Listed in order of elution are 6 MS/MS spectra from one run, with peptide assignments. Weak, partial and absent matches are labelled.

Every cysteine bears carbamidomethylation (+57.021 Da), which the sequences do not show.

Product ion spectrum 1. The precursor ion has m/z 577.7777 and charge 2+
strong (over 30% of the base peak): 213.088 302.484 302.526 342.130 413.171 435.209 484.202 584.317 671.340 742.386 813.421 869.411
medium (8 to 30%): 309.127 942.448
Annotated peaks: 584.317 [y6], 671.340 [y7], 742.386 [y8], 813.421 [y9], 213.088 [b2], 342.130 [b3], 413.171 [b4], 484.202 [b5]
Call: DPEAASPGAPSR, 0.90
Chemical formula: C47H75N15O19; Calculated monoisotopic mass: 1153.5364 Da; Mass error: +3.9 ppm; Order not shown by the fragments: D1-P2, P7-R12

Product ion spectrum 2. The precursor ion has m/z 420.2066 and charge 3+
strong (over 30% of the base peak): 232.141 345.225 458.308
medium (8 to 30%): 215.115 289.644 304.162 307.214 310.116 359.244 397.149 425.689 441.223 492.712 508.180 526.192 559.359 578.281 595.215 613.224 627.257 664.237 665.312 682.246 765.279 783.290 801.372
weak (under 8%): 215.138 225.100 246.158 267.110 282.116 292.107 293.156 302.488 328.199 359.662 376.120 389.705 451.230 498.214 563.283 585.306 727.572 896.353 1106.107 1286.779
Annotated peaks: 232.141 [y2], 345.225 [y3], 458.308 [y4], 559.359 [y5], 310.116 [b3], 397.149 [b4], 526.192 [b5], 613.224 [b6], 215.115 [y2-NH3], 328.199 [y3-NH3], 563.283 [y11-H2O(2+)], 292.107 [b3-H2O], 508.180 [b5-H2O], 595.215 [b6-H2O], 682.246 [b7-H2O], 783.290 [b8-H2O], 215.138 [TL internal], 225.100 [HS internal]
Call: DGHSESSTLIGR, 0.99
Chemical formula: C50H83N17O21; Calculated monoisotopic mass: 1257.5949 Da; Mass error: +2.4 ppm; Order not shown by the fragments: D1-H3, G11-R12

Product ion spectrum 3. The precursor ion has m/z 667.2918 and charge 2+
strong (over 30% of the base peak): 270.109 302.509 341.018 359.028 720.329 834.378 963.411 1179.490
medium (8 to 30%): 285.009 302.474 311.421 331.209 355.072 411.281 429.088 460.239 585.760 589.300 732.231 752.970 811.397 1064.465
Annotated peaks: 331.209 [y3], 589.300 [y5], 720.329 [y6], 834.378 [y7], 963.411 [y8], 1064.465 [y9], 1179.490 [y10], 270.109 [b3]
Call: GPDTENMEEVGR, 0.99
Chemical formula: C52H84N16O23S; Calculated monoisotopic mass: 1332.5616 Da; Mass error: +5.6 ppm; Order not shown by the fragments: G1-P2, V10-R12

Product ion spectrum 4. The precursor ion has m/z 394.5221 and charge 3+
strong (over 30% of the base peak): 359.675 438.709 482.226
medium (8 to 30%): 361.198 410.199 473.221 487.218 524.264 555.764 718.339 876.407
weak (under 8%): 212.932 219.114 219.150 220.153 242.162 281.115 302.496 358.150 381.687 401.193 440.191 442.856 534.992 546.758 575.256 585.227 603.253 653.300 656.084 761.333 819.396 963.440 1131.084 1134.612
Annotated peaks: 876.407 [y8], 438.709 [y8(2+)], 963.440 [y9], 482.226 [y9(2+)], 555.764 [y10(2+)], 219.114 [b2], 473.221 [y9-H2O(2+)], 546.758 [y10-H2O(2+)]
Call: AFSM(+15.99)DEPVAAK, 0.65

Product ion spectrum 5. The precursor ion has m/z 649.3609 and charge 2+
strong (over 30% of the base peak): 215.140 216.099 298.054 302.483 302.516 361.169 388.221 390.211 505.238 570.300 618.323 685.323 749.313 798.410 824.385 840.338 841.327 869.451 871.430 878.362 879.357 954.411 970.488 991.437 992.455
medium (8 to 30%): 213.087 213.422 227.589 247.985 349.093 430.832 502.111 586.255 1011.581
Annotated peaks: 570.300 [y6], 685.323 [y7], 798.410 [y8], 869.451 [y9], 970.488 [y10], 215.140 [b2]
Call: LTLTALDGGSPPR, 0.99
Chemical formula: C56H96N16O19; Calculated monoisotopic mass: 1296.7038 Da; Mass error: +2.7 ppm; Order not shown by the fragments: L1-T2, G8-R13

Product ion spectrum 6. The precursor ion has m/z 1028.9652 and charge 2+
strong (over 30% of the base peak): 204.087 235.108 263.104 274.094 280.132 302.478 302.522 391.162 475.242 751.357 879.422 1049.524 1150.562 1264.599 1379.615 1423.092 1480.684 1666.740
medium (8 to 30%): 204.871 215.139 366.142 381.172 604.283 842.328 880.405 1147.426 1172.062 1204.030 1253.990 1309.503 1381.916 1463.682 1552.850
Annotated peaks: 475.242 [y3], 604.283 [y4], 751.357 [y5], 879.422 [y6], 1049.524 [y8], 1150.562 [y9], 1264.599 [y10], 1379.615 [y11], 1480.684 [y12], 1666.740 [y13], 263.104 [b2], 391.162 [b3], 1463.682 [y12-NH3], 235.108 [a2]
Call: DFQWTDNTGLQFENWR, 0.99
Chemical formula: C93H125N25O29; Calculated monoisotopic mass: 2055.9075 Da; Mass error: +4.1 ppm; Order not shown by the fragments: D1-F2, G9-L10, N14-R16

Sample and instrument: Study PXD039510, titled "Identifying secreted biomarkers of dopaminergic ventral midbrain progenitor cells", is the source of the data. Origin (species): Homo sapiens. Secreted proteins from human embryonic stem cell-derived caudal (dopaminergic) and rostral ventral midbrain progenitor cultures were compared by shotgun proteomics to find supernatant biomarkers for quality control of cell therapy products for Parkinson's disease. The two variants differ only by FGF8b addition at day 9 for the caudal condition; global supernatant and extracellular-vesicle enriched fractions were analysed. The peptides result from digestion with trypsin. MS2 fragmentation method: HCD.